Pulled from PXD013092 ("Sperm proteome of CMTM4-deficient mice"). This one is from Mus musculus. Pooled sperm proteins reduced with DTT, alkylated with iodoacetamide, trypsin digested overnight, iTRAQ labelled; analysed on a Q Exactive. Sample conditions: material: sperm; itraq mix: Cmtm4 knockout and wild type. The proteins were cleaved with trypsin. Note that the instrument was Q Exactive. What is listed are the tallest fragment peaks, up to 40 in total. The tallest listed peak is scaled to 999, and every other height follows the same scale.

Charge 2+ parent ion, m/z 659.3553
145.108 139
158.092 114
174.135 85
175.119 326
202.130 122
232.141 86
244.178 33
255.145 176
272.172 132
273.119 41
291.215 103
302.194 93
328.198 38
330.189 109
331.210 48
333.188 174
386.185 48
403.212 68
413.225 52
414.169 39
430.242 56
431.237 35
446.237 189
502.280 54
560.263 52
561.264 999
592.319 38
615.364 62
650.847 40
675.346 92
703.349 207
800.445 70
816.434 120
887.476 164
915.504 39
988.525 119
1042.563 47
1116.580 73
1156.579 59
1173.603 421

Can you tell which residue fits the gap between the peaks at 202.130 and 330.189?
The spacing comes out at 128.059. That corresponds to glutamine (Q), residue mass 128.059.

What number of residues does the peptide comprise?
The peptide is 11 residues long.

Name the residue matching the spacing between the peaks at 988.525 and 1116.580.
Observed difference: 128.055. Matching residue: glutamine (Q). Residue mass: 128.059.

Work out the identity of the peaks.
145.11 [tag ion], 158.09 [y1-NH3], 174.14 [a1], 175.12 [y1], 202.13 [b1], 255.15 [y2-NH3], 272.17 [y2], 273.12 [int(SGQ)], 302.19 [a2], 330.19 [b2], 386.19 [y3-NH3], 403.21 [y3], 413.23 [b3-H2O], 431.24 [b3], 502.28 [y4], 615.36 [y5], 650.85 [parent-NH3^2+], 703.35 [b6], 800.45 [y7], 816.43 [b7], 887.48 [y8], 915.50 [b8], 988.53 [y9], 1116.58 [y10]

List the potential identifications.
[iTRAQ4plex]-GQTSGQIVMPR
Assignment confidence: very strong, 99%
Other possibilities: -

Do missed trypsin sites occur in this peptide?
No, none.

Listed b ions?
b1, b2, b3, b6, b7 and b8.

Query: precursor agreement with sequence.
-2.4 ppm, based on a calculated m/z of 659.3569.